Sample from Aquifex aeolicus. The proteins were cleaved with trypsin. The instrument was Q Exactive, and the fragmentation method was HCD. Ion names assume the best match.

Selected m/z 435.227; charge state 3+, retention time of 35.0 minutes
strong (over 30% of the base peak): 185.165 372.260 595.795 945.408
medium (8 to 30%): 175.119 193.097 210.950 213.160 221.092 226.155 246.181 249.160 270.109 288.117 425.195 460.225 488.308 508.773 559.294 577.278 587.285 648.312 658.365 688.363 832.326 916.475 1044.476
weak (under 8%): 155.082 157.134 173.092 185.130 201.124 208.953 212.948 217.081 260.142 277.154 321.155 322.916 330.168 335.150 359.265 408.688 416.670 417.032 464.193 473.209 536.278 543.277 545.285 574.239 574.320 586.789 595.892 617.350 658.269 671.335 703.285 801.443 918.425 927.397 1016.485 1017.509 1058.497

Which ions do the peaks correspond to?
246.181,y2 +VK
359.265,y3 +L
488.308,y4 +E
617.350,y5 +E
508.773,y8 2+ +RNE
595.795,y9 2+ +C(pam)
408.688,b6 2+
945.408,b7 +E
473.209,b7 2+
1058.497,b8 +L
586.789,y9-H2O 2+
587.285,y9-NH3 2+
927.397,b7-H2O
260.142,a2
574.239,internal C(pam)RNE

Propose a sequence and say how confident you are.
* IC(pam)RNEEELVK: probable

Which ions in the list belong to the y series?
y2, y3, y4, y5, y8 and y9.

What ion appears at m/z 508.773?
The signal at m/z 508.773 corresponds to y8 2+, namely the last 8 residues (RNEEELVK), charge 2+.

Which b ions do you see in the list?
b6, b7 and b8.

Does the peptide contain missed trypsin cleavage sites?
Yes; the enzyme missed 1, after R3.